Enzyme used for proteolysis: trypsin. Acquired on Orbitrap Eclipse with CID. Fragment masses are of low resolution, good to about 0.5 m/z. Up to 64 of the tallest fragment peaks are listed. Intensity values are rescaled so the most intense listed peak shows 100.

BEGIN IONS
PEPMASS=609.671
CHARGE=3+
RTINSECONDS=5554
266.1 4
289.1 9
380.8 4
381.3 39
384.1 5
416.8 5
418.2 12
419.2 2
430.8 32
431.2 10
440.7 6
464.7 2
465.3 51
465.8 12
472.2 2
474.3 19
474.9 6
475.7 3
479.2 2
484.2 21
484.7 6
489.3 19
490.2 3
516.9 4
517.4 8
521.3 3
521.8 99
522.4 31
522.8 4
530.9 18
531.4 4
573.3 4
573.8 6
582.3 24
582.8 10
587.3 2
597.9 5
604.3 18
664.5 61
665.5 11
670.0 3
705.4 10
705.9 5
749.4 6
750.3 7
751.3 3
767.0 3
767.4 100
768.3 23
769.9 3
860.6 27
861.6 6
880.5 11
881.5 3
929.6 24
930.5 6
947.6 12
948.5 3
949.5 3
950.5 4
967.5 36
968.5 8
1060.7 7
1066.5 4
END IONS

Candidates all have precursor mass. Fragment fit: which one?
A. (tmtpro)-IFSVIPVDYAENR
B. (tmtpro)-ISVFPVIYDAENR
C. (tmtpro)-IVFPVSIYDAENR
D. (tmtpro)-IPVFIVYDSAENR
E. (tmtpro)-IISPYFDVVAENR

C fits best. Compare the matched b and y ions: 8 for A, 13 for B, 18 for C, 5 for D and 7 for E.

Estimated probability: 99%
Fragment ions:
* 289.1 = y2
* 381.3 = b4++
* 418.2 = y3
* 419.2 = y3 isotope
* 430.8 = b5++
* 440.7 = y7++
* 465.3 = b6-H2O++
* 472.2 = y4-NH3
* 474.3 = b6++
* 484.2 = y8++
* 489.3 = y4
* 490.2 = y4 isotope
* 517.4 = b2
* 521.8 = b7-H2O++
* 530.9 = b7++
* 582.3 = y10++
* 587.3 = y5-NH3
* 604.3 = y5
* 664.5 = b3
* 665.5 = b3 isotope
* 670.0 = b9++
* 705.4 = y12++ or b10++
* 749.4 = y6-H2O
* 750.3 = y6-NH3
* 751.3 = y6-NH3 isotope
* 767.4 = y6
* 768.3 = y6 isotope
* 769.9 = b11++
* 860.6 = b5
* 861.6 = b5 isotope
* 880.5 = y7
* 881.5 = y7 isotope
* 929.6 = b6-H2O
* 930.5 = b6-H2O isotope
* 947.6 = b6
* 948.5 = b6 isotope
* 950.5 = y8-NH3
* 967.5 = y8
* 968.5 = y8 isotope
* 1060.7 = b7
* 1066.5 = y9